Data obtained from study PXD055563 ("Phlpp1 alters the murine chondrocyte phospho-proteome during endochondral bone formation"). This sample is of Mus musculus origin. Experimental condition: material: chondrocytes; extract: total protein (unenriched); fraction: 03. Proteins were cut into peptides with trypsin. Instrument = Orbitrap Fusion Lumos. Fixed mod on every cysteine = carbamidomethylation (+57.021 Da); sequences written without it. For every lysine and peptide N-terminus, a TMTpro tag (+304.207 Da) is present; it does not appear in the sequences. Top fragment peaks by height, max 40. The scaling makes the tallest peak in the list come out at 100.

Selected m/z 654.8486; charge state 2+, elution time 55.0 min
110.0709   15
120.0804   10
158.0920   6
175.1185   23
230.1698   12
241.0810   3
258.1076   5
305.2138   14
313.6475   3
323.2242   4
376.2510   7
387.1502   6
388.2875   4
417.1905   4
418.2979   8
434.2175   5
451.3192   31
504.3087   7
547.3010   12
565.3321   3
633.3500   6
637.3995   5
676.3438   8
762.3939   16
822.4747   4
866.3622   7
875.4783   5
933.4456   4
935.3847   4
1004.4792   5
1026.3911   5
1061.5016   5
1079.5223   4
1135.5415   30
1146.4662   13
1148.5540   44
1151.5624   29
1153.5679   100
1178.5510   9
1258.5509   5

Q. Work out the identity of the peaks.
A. y1 175.1185, y4 434.2175, y5 547.3010, y6 676.3438, y8 933.4456, b1 376.2510, b2 504.3087, b3 633.3500, b4 762.3939, b5 875.4783, y1-NH3 158.0920, y4-NH3 417.1905, internal QEE 387.1502, cleaved tag 305.2138

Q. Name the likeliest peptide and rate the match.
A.
#1 AQEELAGMR	0.99

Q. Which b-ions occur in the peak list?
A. b1, b2, b3, b4 and b5.

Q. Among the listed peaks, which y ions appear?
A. y1, y4, y5, y6 and y8.

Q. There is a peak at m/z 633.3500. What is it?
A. m/z 633.3500 represents b3, namely the first 3 residues (AQE), charge 1+.

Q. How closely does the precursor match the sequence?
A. Against the calculated m/z of 654.8487, the error is -0.1 ppm.